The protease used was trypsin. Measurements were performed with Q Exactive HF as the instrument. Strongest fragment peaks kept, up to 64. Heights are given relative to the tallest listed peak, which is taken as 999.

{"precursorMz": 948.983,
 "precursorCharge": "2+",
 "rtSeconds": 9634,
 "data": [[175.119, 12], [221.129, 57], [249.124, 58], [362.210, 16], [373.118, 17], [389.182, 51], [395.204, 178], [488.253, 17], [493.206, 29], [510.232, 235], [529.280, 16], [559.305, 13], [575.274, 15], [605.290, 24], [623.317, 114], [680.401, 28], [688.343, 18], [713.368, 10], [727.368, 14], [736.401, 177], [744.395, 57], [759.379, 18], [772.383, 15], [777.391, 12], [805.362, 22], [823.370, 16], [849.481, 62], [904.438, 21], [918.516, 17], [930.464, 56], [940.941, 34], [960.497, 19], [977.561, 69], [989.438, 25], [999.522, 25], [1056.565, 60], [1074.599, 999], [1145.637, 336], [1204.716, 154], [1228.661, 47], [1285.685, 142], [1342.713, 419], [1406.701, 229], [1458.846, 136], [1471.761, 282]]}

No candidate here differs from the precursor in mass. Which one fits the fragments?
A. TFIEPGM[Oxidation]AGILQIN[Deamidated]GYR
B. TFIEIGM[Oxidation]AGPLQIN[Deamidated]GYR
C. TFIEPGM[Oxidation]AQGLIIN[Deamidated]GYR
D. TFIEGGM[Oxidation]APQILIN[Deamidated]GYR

TFIEGGM[Oxidation]APQILIN[Deamidated]GYR, choice D. Matched b and y ions per candidate: 7 for A, 7 for B, 9 for C and 13 for D.

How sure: 99%
Fragment assignments:
ion	m/z
y9+	1074.599
y13-CH4SO+	1342.713
y10+	1145.637
y14-CH4SO+	1471.761
y4+	510.232
y13+	1406.701
y3+	395.204
y6+	736.401
y12-CH4SO+	1285.685
y5+	623.317
y7+	849.481
b2+	249.124
a2+	221.129
y4-NH3+	493.206
internal PQILIN[Deamidated]	680.401
b6+	605.290
b8-H2O+	805.362
y14-H2O++	759.379
b8+	823.370
b3+	362.210
y1+	175.119